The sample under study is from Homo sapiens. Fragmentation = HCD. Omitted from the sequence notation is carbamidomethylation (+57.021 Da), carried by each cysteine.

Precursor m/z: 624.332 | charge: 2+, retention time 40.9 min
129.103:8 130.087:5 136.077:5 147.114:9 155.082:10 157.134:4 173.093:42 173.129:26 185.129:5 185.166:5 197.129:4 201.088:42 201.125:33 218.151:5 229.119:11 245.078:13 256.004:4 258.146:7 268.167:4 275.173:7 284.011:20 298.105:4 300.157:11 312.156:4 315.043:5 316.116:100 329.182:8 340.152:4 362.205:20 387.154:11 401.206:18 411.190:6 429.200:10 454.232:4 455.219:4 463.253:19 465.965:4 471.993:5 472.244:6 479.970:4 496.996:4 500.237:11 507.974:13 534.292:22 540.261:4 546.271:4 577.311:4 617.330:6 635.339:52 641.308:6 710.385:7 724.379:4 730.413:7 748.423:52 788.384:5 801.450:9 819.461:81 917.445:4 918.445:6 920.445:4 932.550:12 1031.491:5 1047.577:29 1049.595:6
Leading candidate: AEDIALTATSQK
Confidence: very high, 99%
Modifications: none; Molecular formula: C52H90N14O21; Intensity explained: 76%; From protein: Gamma-parvin (PARVG, Q9HBI0); Residues: 92-103; Species: Homo sapiens; Order taken from the database: A1-E2
Peak identities:
129.103 8 y1-18
130.087 5 y1-17
136.077 5 ?
147.114 9 y1
155.082 10 ?
157.134 4 internal IA-28
173.093 42 a2
173.129 26 ?
185.129 5 internal IA
185.166 5 ?
197.129 4 ?
201.088 42 b2
201.125 33 internal DI-28
218.151 5 ?
229.119 11 internal DI
245.078 13 internal ED
256.004 4 ?
258.146 7 y2-17
268.167 4 ?
275.173 7 y2
284.011 20 ?
298.105 4 b3-18
300.157 11 internal DIA
312.156 4 ?
315.043 5 ?
316.116 100 b3
329.182 8 ?
340.152 4 ?
362.205 20 y3
387.154 11 ?
401.206 18 a4
411.190 6 b4-18
429.200 10 b4
454.232 4 ?
455.219 4 ?
463.253 19 y4
465.965 4 ?
471.993 5 ?
472.244 6 a5
479.970 4 ?
496.996 4 ?
500.237 11 b5
507.974 13 ?
534.292 22 y5
540.261 4 ?
546.271 4 ?
577.311 4 ?
617.330 6 y6-18
635.339 52 y6
641.308 6 ?
710.385 7 ?
724.379 4 ?
730.413 7 y7-18
748.423 52 y7
788.384 5 ?
801.450 9 y8-18
819.461 81 y8
917.445 4 ?
918.445 6 ?
920.445 4 ?
932.550 12 y9
1031.491 5 ?
1047.577 29 y10
1049.595 6 ?